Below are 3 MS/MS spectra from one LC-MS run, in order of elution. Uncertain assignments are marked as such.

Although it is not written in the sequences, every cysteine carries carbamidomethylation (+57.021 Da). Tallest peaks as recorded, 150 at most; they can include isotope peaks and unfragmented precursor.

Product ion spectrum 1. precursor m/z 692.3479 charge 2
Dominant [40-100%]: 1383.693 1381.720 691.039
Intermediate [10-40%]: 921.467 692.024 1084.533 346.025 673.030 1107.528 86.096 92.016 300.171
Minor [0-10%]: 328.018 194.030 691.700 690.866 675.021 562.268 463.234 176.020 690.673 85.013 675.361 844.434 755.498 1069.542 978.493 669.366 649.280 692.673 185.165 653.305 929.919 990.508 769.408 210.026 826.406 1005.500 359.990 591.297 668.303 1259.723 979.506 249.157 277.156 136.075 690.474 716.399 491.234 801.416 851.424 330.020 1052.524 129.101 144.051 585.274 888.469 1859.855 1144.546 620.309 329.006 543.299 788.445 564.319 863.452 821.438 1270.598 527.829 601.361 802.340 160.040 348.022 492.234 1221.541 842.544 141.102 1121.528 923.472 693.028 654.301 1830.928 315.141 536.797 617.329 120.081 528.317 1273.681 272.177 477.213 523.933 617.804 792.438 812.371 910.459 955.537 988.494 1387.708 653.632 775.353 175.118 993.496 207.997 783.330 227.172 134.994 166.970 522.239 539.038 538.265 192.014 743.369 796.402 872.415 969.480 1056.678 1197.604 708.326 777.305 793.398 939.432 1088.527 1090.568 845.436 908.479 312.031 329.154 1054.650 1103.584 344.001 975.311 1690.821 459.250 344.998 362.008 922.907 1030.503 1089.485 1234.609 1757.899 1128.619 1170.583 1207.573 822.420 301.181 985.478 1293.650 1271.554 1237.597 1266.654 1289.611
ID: LYEDFDAAAAGIK (low, 45%)
Precursor neutral mass: 1382.681 Da
Peaks accounted for: 86.096 imm L/I, 120.081 imm F, 129.101 y1-H2O, 136.075 imm Y, 249.157 a2, 277.156 b2, 601.361 y7, 668.303 b5, 716.399 y8, 783.330 b6, 863.452 y9, 978.493 y10, 1107.528 y11, 1237.597 b12, 1270.598 y12

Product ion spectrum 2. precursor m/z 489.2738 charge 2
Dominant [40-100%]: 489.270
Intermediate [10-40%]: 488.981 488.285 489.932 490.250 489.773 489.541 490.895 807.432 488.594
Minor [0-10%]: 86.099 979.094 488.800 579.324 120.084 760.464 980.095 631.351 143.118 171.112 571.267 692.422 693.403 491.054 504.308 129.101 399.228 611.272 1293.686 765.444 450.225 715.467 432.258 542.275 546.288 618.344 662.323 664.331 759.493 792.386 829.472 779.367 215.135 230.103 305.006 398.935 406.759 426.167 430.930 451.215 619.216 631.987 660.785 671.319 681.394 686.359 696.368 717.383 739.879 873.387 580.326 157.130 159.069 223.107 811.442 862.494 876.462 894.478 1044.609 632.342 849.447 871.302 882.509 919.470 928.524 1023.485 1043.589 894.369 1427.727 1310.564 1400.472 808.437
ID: no confident match
Precursor neutral mass: 976.533 Da

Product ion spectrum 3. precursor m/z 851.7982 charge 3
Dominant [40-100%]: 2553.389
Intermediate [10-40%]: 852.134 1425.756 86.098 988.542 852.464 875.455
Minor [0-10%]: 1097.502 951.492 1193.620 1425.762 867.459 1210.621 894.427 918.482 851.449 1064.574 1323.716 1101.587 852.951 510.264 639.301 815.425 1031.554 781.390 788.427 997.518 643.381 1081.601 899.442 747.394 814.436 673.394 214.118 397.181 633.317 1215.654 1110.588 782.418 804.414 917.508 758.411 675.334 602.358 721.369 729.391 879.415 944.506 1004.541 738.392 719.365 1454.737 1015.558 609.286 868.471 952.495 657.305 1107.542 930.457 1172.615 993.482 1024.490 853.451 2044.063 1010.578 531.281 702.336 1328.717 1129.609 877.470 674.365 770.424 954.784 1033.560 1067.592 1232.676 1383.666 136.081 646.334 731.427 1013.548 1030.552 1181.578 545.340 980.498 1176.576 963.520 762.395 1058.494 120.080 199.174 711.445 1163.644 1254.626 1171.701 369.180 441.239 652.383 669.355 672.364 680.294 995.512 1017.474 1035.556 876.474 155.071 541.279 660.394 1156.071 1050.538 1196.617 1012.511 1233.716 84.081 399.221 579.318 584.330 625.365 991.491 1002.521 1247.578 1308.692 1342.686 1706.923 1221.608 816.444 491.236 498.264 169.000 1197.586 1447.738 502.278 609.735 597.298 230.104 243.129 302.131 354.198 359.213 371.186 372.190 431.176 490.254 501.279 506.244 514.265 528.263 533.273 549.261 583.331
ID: IPGLEASFISLPLNAYSHLQIGGR (low, 55%)
Precursor neutral mass: 2552.373 Da
Peaks accounted for: 86.098 imm L/I, 120.080 imm F, 643.381 y6, 815.425 b8, 997.518 b10-H2O, 1013.548 y19-H2O++, 1015.558 b10, 1030.552 y9, 1067.592 b20-H2O++, 1101.587 y10, 1328.717 y12, 1425.762 y13, 2044.063 y19, 2553.389 parent

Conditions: The material is from Pseudomonas fluorescens. Cultures grown 24 h in BHI broth, pelleted; whole-cell lysates urea-denatured, cysteines alkylated with iodoacetamide, trypsin digested; nanoLC-MS/MS on TripleTOF 6600 with information-dependent acquisition, ProteinPilot search against UniProt P. fluorescens. Experimental condition: material: cells; medium: BHI broth; time: 24 h growth; extract: whole-cell lysate, tryptic digest. Digestion enzyme: trypsin. The instrument was TripleTOF 6600.